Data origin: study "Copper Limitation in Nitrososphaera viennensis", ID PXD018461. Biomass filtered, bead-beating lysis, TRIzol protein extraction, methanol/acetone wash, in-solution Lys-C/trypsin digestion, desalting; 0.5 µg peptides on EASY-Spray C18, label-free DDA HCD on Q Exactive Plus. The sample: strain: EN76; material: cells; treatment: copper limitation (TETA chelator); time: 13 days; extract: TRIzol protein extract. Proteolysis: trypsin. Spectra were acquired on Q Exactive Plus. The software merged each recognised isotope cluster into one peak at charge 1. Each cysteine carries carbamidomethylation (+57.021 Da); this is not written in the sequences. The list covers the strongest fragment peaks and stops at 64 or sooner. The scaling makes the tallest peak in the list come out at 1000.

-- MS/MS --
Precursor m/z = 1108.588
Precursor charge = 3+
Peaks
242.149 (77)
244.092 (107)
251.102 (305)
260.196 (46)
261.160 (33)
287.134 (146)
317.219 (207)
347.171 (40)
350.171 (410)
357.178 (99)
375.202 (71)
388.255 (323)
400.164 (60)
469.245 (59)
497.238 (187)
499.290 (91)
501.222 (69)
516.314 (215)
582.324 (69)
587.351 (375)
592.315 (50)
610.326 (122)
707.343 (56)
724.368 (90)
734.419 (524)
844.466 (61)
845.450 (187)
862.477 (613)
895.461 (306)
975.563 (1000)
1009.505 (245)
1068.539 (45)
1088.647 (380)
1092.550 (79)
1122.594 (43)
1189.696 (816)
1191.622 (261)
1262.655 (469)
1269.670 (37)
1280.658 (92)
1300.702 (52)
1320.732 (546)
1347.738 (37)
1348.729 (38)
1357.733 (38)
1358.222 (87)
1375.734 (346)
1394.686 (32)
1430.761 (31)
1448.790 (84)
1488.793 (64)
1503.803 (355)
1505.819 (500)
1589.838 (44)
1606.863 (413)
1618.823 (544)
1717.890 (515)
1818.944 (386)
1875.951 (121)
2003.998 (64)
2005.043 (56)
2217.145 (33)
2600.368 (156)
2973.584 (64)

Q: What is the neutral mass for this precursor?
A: M = (m/z − 1.00728) × 3 = 3322.742 Da.

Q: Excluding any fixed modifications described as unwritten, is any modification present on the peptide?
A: No, none.

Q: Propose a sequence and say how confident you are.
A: SYVFLNPDRVALQDVTGQMTILQFAQAGLK
Posterior probability: 99%

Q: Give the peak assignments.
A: internal LQ 242.149 | internal QD 244.092 | b2 251.102 | y2 260.196 | internal FL 261.160 | internal TGQ 287.134 | y3 317.219 | internal QFA 347.171 | b3 350.171 | internal LQD 357.178 | internal FLN 375.202 | y4 388.255 | a4 469.245 | b4 497.238 | y5-NH3 499.290 | y5 516.314 | y6 587.351 | b5-H2O 592.315 | b5 610.326 | b6-NH3 707.343 | b6 724.368 | y7 734.419 | y16-H2O^2+ 844.466 | y8-NH3 845.450 | y8 862.477 | y9 975.563 | y10 1088.647 | b9 1092.550 | y11 1189.696 | b10 1191.622 | b11 1262.655 | y24^2+ 1300.702 | y12 1320.732 | a12 1347.738 | y25-H2O^2+ 1348.729 | y25^2+ 1357.733 | b12 1375.734 | y13 1448.790 | y14-NH3 1488.793 | b13 1503.803 | y14 1505.819 | y15-NH3 1589.838 | y15 1606.863 | b14 1618.823 | b15 1717.890 | b16 1818.944 | b17 1875.951 | b18 2003.998 | y24 2600.368